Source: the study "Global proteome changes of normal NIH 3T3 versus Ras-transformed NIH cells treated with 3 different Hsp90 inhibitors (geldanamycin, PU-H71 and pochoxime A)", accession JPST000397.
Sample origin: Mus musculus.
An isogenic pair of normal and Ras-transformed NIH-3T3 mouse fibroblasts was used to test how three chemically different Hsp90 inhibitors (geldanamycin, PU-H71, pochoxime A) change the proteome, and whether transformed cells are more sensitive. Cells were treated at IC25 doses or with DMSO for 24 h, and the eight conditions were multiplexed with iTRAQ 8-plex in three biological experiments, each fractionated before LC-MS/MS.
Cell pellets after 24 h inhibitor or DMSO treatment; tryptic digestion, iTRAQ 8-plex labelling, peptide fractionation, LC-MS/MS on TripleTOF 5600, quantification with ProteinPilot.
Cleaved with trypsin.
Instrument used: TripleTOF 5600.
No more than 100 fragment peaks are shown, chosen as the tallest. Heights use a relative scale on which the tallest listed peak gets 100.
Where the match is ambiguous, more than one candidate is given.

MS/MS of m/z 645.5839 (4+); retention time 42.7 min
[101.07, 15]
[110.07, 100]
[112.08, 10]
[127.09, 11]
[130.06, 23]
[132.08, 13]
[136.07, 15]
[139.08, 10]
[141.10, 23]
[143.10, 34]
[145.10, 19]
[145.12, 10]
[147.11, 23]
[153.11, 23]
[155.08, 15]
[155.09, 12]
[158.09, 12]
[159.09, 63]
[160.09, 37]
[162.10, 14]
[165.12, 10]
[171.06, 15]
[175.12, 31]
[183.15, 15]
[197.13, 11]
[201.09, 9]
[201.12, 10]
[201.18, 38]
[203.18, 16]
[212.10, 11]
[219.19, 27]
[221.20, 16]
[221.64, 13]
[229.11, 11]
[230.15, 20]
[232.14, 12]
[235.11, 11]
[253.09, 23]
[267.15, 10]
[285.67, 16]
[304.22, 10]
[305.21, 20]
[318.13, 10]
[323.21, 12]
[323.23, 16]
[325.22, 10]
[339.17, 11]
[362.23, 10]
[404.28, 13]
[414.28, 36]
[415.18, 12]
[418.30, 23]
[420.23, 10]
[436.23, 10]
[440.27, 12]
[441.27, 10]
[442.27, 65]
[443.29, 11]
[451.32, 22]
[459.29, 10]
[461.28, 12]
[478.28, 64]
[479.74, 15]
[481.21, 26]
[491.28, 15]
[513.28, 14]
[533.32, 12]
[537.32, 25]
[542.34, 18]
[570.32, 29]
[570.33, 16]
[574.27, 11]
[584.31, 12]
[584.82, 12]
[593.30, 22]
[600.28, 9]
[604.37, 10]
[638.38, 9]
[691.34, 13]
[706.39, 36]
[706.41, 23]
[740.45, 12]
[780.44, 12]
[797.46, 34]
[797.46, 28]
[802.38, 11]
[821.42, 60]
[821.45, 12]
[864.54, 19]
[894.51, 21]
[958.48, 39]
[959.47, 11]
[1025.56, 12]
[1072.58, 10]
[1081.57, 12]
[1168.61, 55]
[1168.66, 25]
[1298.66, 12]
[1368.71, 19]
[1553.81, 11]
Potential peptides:
* (+304.21)-HQLGGPMWAEPIHDLDFVGR (almost certain, 99%)
Mods: an iTRAQ 8-plex tag on the N-terminus
Formula: C110[13C]7H175N32[15N]O31S
From protein: tRNA (guanine(26)-N(2))-dimethyltransferase (Trmt1, Q3TX08)
Protein positions: 390-409
Species: Mus musculus
Fragment annotation: 101.07 [immonium Q], 110.07 [immonium H], 158.09 [y1-NH3+], 159.09 [immonium W], 175.12 [y1+], 201.09 [AE internal], 212.10 [GGP internal], 221.64 [b1++], 232.14 [y2+], 285.67 [b2++], 414.28 [a1+], 415.18 [PMW internal], 442.27 [b1+], 478.28 [y4+], 479.74 [y8++], 481.21 [HDLD internal], 513.28 [b7++], 542.34 [a2+], 570.33 [b2+], 584.82 [y10++], 593.30 [y5+], 691.34 [PIHDLD internal], 706.39 [y6+], 780.44 [b5-NH3+], 797.46 [b5+], 821.42 [y7+], 894.51 [b6+], 958.48 [y8+], 1025.56 [b7+], 1168.61 [y10+], 1368.71 [y12+]